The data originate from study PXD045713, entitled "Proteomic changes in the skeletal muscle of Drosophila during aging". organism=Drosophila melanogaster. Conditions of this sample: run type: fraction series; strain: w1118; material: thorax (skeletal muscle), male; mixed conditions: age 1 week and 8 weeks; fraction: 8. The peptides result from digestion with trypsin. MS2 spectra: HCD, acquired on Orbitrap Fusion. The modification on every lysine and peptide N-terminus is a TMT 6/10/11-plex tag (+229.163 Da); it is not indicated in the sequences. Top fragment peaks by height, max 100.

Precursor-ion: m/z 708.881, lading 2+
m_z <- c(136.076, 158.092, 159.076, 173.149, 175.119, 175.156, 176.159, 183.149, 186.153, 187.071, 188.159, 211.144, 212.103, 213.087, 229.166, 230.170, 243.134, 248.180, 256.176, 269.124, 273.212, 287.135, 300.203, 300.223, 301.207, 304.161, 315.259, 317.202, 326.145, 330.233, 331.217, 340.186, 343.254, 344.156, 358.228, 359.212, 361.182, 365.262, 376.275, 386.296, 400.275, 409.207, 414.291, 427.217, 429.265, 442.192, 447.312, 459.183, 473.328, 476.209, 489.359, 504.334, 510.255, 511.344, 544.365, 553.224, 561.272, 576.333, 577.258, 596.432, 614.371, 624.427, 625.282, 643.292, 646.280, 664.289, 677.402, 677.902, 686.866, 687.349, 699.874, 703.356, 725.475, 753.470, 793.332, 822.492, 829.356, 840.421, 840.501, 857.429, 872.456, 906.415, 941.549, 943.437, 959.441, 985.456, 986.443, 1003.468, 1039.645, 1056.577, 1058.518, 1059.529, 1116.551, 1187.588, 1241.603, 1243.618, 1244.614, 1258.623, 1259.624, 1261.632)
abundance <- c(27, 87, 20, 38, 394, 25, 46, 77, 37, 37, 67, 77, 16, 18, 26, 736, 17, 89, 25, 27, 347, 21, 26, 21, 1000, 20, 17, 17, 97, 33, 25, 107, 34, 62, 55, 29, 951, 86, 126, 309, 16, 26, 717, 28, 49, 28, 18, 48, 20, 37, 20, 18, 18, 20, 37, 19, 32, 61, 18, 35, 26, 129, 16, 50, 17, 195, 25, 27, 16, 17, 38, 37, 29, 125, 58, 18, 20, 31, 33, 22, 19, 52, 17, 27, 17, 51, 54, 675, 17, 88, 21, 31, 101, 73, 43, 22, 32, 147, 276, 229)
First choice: AIPLESTDGER (confident, 99%)
Elemental formula: C57[13C]4H102N15[15N]O22 | Theoretical neutral mass: 1415.7459 Da | Intensity explained: 73% | Cleavages seen: 10 of 10 | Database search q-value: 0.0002 | Protein match: Nuclear factor I, isoform B (NfI, Q86P06) | Residues: 157-167 | Taxon: Drosophila melanogaster | Order taken from the database: none
Peak assignments: y1-NH3 158.092; internal GE-CO 159.076; y1 175.119; internal IP-CO 183.149; internal GE 187.071; internal IP 211.144; whole tag 230.170; internal LE 243.134; a1 273.212; y2-NH3 287.135; b1 301.207; y2 304.161; internal PLE 340.186; y3-NH3 344.156; y3 361.182; a2 386.296; b2 414.291; internal PLES 427.217; y4-NH3 459.183; y4 476.209; b3 511.344; y5 577.258; a4 596.432; b4 624.427; internal PLESTD 643.292; y6-H2O 646.280; y6 664.289; parent-H2O++ 699.874; a5 725.475; b5 753.470; y7 793.332; b6-H2O 822.492; b6 840.501; y8 906.415; b7 941.549; y9-H2O 985.456; y9-NH3 986.443; y9 1003.468; b8 1056.577; y10 1116.551